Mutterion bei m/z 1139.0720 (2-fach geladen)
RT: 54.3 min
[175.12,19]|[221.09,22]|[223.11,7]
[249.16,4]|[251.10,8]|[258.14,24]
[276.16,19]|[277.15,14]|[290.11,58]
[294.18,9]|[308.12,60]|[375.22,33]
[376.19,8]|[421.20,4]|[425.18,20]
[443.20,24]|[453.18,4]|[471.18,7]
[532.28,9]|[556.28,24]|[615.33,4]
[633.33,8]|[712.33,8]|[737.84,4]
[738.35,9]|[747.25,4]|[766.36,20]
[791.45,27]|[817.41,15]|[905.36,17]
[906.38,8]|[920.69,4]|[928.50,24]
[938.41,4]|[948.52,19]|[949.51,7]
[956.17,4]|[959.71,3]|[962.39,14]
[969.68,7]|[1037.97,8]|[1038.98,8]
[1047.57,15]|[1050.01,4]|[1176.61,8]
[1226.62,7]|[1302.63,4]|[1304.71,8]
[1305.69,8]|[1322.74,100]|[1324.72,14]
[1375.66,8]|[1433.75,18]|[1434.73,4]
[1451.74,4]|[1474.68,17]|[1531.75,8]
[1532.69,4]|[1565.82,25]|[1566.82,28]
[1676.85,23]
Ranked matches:
  YGSYLQNEPSPLHTTTIVEK 90%
PTMs: none
Formula: C102H157N25O34
Calculated monoisotopic mass: 2276.1325 Da
Error: -1.3 ppm
Explained intensity: 61%
Bond coverage: 9 of 19
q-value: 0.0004
Order not shown by the fragments: Y1-G2, L5-Q6, N7-E8, P9-L12, T14-I17, E19-K20
Assignments:
221.09  b2+
223.11  int(SY-CO)
249.16  int(YL-CO)
251.10  int(SY)
258.14  y2-H2O+
276.16  y2+
277.15  int(YL)
290.11  b3-H2O+
308.12  b3+
375.22  y3+
443.20  a4+
453.18  b4-H2O+
471.18  b4+
712.33  b6+
791.45  y7+
928.50  y8+
1304.71  y12-H2O+
1305.69  y12-NH3+
1322.74  y12+
1433.75  y13-H2O+
1434.73  y13-NH3+
1565.82  y14+
1566.82  y14+ isotope
1676.85  y15-NH3+

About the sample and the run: The analysed material came from Arabidopsis thaliana. Recorded for this sample: strain: Col-0; material: roots; treatment: naphthyl acetic acid; dose: 5 µM; time: 3 days after treatment (17 days growth); medium: 0.3x Murashige and Skoog, 1% sucrose, liquid; extract: anti-GFP co-immunoprecipitation of crosslinked microsomes. Peptides were generated by digestion with trypsin. Spectrometer: Q Exactive.